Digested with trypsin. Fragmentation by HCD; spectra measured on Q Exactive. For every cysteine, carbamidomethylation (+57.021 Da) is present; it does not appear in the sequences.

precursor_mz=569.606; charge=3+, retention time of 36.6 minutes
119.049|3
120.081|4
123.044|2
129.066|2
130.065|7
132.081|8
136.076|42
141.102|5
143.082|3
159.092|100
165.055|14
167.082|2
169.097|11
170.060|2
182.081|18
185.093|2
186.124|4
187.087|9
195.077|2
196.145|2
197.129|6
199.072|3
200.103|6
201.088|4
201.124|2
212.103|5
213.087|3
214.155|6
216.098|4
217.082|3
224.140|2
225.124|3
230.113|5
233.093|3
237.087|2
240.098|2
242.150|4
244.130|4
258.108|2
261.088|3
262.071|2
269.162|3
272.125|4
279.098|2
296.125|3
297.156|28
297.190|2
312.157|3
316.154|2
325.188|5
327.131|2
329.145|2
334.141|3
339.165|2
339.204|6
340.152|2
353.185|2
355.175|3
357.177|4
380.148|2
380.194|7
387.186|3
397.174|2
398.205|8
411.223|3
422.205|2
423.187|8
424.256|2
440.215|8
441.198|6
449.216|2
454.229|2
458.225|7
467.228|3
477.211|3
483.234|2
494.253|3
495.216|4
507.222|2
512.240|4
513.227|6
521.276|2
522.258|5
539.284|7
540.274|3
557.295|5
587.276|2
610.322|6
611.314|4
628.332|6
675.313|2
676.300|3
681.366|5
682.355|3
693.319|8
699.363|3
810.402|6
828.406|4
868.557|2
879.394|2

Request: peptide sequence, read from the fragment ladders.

The 3+ precursor at m/z 569.606 corresponds to a neutral mass of 1705.796 Da.

y series read C-terminus first; origin at water plus a proton (19.018):
y1 182.081: +163.063 = Y
y2 296.125: +114.044 = N
y3 397.174: +101.049 = T
y 693.319: +296.145 = an open gap
y 879.394: +186.075 = W
Interval from the last y ion to the full peptide (MH+): 827.41 = an open gap

The b series is read from the N-terminus and starts from a proton (1.007):
b2 242.150: +241.143 = a gap that may be L/I + Q (this step gives no order)
b3 357.177: +115.027 = D
b4 458.225: +101.048 = T
b5 557.295: +99.070 = V
b6 628.332: +71.037 = A
b7 699.363: +71.031 = A
b8 828.406: +129.043 = E

Together the steps give (241.143 Da)DTVAAEW(296.145 Da)TNY, with each open stretch written as its mass.

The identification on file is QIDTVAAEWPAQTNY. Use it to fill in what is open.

QI accounts for the 241.143 gap (calc. 241.143).
PAQ accounts for the 296.145 gap (calc. 296.148).
The whole peptide comes to 1705.795 Da, against 1705.796 measured.

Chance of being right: 0.99
Ions assigned: 136.076: immonium Y, 141.102: PA-CO internal, 143.082: AA internal, 159.092: immonium W, 169.097: PA internal, 182.081: y(1), 199.072: DT-H2O internal, 200.103: AQ internal, 201.088: AE internal, 201.124: TV internal, 212.103: QT-H2O internal, 214.155: a(2), 216.098: TN internal, 217.082: DT internal, 224.140: b(2)-H2O, 225.124: b(2)-NH3, 230.113: QT internal, 242.150: b(2), 272.125: AAE internal, 279.098: y(2)-NH3, 296.125: y(2), 297.156: PAQ internal, 339.165: b(3)-H2O, 340.152: b(3)-NH3, 355.175: WPA internal, 357.177: b(3), 380.148: y(3)-NH3, 387.186: DTVA internal, 397.174: y(3), 398.205: PAQT internal, 440.215: b(4)-H2O, 441.198: b(4)-NH3, 458.225: b(4), 483.234: WPAQ internal, 507.222: y(4)-H2O, 539.284: b(5)-H2O, 540.274: b(5)-NH3, 557.295: b(5), 610.322: b(6)-H2O, 628.332: b(6), 675.313: y(6)-H2O, 676.300: y(6)-NH3, 681.366: b(7)-H2O, 693.319: y(6), 699.363: b(7), 810.402: b(8)-H2O, 828.406: b(8), 879.394: y(7)